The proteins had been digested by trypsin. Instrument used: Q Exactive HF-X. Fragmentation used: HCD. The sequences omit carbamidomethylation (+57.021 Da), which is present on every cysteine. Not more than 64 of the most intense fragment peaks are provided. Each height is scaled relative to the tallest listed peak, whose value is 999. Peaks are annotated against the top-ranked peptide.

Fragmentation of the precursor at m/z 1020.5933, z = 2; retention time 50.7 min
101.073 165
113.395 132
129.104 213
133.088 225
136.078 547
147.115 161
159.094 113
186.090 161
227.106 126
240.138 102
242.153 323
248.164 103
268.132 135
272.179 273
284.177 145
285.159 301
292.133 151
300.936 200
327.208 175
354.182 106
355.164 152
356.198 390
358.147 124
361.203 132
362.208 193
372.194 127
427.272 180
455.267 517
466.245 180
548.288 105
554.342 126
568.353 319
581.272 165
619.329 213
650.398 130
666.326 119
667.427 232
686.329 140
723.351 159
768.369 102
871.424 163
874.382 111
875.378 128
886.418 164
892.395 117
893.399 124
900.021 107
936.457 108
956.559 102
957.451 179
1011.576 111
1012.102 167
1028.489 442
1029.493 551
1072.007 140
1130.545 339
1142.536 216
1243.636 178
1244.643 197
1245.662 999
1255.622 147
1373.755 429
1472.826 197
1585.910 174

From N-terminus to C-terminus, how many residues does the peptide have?
The peptide is 18 residues long.

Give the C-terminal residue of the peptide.
That is lysine (K).

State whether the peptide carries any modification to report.
The answer is no.

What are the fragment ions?
1245.662  y11
455.267  b4
1373.755  y12
356.198  b3
242.153  b2
568.353  b5
667.427  b6
129.104  y1-H2O
619.329  y5
1472.826  y13
362.208  y3
427.272  a4
327.208  NVL internal
1585.910  y14
101.073  immonium Q
147.115  y1
650.398  b6-NH3
159.094  immonium W
1011.576  parent-H2O 2+
936.457  y8
900.021  y16 2+
548.288  y4
248.164  y2

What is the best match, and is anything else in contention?
IQNVLVKPIVTTDAWNTK
Assignment confidence: high, 99%

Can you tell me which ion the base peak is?
m/z 1245.662 is y11: the last 11 residues (PIVTTDAWNTK), charge 1+.

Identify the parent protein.
YqeG family HAD IIIA-type phosphatase (MX635_06545, A0AAW8R8E4, Carnobacterium divergens), residues 131 to 148; the same sequence is also encoded elsewhere (other genes: 1).